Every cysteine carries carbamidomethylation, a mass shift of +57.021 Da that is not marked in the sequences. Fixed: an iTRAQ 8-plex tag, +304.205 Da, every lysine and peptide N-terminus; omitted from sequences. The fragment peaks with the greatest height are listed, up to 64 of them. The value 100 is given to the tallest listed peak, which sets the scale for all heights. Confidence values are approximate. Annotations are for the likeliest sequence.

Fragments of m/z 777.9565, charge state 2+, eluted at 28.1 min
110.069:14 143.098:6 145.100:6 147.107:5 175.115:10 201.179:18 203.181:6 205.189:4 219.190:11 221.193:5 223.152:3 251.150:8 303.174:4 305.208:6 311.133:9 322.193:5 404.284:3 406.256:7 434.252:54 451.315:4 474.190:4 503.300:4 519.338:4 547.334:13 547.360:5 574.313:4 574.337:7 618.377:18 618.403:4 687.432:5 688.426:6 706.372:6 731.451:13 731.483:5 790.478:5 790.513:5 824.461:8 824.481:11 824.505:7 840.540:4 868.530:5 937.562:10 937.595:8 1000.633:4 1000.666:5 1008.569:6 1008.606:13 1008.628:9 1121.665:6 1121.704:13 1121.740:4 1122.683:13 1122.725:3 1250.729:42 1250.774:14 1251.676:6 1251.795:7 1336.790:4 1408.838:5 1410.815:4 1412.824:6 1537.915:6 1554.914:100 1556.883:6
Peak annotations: 175.115 [y1 +R]; 303.174 [y3 +GA]; 503.300 [y5 +SL]; 574.337 [y6 +A]; 824.481 [y8 +HL]; 937.562 [y9 +L]; 1008.606 [y10 +A]; 1121.665 [y11 +I]; 434.252 [b1 +E]; 547.334 [b2 +I]; 618.377 [b3 +A]; 731.451 [b4 +L]; 868.530 [b5 +H]; 406.256 [a1]; 519.338 [a2]; 110.069 [imm. H]
Best match: EIALHLASLGAR (very high)
Mods: only the fixed ones; Elemental formula: C62[13C]7H119N20[15N]O19; Theoretical neutral mass: 1553.9196 Da; Precursor error: -13.6 ppm; Intensity explained: 31%; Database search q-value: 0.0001

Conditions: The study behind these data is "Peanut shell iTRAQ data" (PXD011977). Source organism: Arachis hypogaea. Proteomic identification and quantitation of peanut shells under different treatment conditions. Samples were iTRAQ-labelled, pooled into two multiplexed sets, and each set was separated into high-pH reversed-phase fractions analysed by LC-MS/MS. Sample details: run type: fraction series; material: shell; extract: high-pH reversed-phase peptide fraction; itraq channels: mixed treatment conditions. Digestion enzyme: trypsin. Mass spectrometer used: TripleTOF 5600.